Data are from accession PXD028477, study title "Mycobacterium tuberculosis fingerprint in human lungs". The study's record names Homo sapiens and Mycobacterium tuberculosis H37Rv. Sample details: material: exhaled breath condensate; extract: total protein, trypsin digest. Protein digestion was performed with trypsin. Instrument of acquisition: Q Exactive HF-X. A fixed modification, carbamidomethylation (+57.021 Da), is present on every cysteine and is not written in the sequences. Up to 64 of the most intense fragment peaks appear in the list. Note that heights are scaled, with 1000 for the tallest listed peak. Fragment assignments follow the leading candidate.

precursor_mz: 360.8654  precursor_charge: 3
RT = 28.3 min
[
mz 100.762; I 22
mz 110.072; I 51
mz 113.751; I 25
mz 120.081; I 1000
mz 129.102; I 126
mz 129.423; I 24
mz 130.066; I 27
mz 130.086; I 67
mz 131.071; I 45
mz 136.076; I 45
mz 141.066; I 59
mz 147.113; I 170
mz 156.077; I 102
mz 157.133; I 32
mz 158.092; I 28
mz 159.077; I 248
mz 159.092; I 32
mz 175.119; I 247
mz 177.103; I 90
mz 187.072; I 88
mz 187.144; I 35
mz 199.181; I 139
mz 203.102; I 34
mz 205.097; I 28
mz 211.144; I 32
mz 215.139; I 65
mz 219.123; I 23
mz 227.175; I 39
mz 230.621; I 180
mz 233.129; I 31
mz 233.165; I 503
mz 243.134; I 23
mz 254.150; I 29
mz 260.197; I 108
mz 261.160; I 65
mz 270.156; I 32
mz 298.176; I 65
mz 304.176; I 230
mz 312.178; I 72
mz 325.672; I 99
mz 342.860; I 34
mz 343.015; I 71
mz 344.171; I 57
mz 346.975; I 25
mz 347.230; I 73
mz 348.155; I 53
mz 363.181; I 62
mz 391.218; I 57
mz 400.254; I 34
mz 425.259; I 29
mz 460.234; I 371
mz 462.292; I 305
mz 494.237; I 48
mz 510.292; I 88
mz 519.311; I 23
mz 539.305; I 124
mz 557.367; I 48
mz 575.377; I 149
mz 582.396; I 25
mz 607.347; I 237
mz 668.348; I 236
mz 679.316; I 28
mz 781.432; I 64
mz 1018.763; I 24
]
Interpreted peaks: imm H 110.072, y1-NH3 158.092, a2 159.077, y1 175.119, b2 187.072, y4^2+ 270.156, y2 312.178, y5-H2O^2+ 325.672, y6^2+ 391.218, y3 425.259, internal ENIH 494.237, y4 539.305, y5 668.348, y6 781.432
Best hit: DALLENIHR (high)
PTMs: none; Molecular formula: C46H77N15O15; Monoisotopic mass: 1079.5724 Da; Precursor mass error: +1.9 ppm; Bonds covered: 7 of 8; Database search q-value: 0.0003; Order not shown by the fragments: D1-A2